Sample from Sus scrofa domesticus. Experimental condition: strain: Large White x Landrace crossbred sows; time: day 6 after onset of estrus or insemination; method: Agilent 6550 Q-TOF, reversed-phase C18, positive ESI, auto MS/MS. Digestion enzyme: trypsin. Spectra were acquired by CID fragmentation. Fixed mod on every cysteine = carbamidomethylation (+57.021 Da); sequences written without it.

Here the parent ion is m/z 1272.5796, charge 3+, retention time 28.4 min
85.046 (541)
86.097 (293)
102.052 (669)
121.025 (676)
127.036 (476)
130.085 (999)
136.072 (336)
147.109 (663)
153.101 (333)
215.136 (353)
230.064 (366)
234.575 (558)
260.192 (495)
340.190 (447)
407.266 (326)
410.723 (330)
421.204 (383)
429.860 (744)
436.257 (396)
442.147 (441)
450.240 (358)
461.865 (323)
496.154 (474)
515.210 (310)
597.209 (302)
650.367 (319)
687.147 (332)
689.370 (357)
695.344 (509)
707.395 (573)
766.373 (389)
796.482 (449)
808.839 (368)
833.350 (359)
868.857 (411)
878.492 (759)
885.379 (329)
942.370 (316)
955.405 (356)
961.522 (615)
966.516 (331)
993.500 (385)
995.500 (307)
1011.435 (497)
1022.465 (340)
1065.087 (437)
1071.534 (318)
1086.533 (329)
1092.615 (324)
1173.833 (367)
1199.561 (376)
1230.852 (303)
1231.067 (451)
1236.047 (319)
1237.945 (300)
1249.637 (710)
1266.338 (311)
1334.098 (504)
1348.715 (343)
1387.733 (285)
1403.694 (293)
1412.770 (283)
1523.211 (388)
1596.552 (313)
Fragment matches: 260.192 (y2); 407.266 (y3); 878.492 (y7); 1249.637 (y10); 1348.715 (y11); 707.395 (b7); 993.500 (b10); 130.085 (y1-NH3); 766.373 (y13-NH3^2+); 86.097 (immonium L/I)
Assignment: ATPPQIVNGDQYCGDYELFVEAVEQNTLQEFLK
Est. probability: 0.60
Observed mass: 3814.717 Da